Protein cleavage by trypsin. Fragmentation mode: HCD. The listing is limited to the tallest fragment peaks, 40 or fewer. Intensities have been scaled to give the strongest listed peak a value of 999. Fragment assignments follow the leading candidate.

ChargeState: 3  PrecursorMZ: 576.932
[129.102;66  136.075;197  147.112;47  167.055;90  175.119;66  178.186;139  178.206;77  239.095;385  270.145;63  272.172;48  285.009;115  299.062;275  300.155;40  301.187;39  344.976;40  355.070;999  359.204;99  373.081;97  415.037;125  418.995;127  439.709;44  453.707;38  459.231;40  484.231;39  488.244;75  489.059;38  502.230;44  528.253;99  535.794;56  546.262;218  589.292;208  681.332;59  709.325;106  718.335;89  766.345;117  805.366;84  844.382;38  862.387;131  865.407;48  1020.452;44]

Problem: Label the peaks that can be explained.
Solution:
y1+: 175.119
y2+: 272.172
y3+: 359.204
y4+: 488.244
y5+: 589.292
y6+: 718.335
y7+: 805.366
y8+: 862.387
y10+: 1020.452
b5+: 459.231
b6+: 546.262
b7+: 709.325
b8+: 766.345
y8-H2O+: 844.382
b6-H2O+: 528.253
b10-H2O++: 453.707
a7+: 681.332
Y immonium: 136.075

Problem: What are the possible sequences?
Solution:
* RGGSTSYGTGSETESPR - 99%

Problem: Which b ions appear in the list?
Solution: b5, b6, b7 and b8.

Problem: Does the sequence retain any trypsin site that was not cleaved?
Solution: 1, after R1.

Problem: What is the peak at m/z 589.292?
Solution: For m/z 589.292, the assignment is y5+: the last 5 residues (TESPR), charge 1+.

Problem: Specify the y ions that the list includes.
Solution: y1, y2, y3, y4, y5, y6, y7, y8 and y10.